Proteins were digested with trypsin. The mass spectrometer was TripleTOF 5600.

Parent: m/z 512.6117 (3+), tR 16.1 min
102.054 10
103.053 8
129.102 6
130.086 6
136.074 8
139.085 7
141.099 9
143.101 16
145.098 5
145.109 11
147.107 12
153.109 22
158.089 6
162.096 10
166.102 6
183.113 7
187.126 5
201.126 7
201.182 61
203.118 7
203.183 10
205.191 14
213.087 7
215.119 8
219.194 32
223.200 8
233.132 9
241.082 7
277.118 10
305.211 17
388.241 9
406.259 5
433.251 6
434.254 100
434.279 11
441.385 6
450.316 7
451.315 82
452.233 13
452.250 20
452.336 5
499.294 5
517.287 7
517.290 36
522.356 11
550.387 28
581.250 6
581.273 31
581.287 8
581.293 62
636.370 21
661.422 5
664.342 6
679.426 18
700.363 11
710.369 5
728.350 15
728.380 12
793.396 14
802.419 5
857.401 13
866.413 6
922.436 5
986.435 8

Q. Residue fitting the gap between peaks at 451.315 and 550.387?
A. Spacing 99.072 -> valine (V), residue mass 99.068.

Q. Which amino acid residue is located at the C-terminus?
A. Lysine (K).

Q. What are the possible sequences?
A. [iTRAQ8plex]-EM[Oxidation]FEEVK[iTRAQ8plex], probability 99%

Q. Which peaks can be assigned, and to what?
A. y1 at 451.32 | y2 at 550.39 | y3 at 679.43 | b1 at 434.25 | b2 at 581.29 | b3 at 728.35 | b4 at 857.40 | b5 at 986.44 | y1-NH3 at 434.28 | y3-H2O at 661.42 | b2-CH4SO at 517.29 | b4-CH4SO at 793.40 | b5-CH4SO at 922.44 | a1 at 406.26 | a3 at 700.36 | imm E at 102.05 | tag ion at 305.21

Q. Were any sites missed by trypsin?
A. No site was missed.

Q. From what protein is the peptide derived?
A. Transcriptional regulator (TEU_06755, A0A097QU83), residues 141 to 147.